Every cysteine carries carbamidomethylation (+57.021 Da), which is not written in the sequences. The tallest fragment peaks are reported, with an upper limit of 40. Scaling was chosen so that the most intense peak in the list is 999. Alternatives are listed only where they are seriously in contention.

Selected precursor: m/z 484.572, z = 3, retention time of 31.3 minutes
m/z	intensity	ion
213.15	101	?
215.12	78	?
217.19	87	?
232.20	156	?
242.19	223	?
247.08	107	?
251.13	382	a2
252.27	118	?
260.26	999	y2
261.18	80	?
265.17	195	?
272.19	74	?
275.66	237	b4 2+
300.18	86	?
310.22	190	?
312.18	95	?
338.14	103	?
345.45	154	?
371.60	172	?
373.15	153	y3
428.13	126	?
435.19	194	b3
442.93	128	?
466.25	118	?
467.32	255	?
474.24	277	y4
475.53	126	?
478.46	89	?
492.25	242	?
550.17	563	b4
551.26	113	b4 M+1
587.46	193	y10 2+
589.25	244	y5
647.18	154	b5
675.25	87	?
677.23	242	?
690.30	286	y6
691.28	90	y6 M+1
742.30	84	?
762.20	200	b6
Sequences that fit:
  DYRDPDTDTLLK 0.99
PTMs: none; Molecular formula: C62H98N16O24; Matched intensity: 54%; Cleavages seen: 9 of 11; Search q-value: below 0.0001; Species: Bacillus subtilis; Measured neutral mass: 1450.694 Da; Stretches of unproven order: D1-Y2, L11-K12

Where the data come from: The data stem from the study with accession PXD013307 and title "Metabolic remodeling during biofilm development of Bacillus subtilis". The sample was obtained from Bacillus subtilis subsp. subtilis NCIB 3610 = ATCC 6051 = DSM 10. Sample conditions: strain: NCIB 3610; material: pellicle biofilm cells; time: 32 h. The digestion used trypsin. How were the ions fragmented? By HCD. MS2 resolution: low (0.5 m/z tolerance).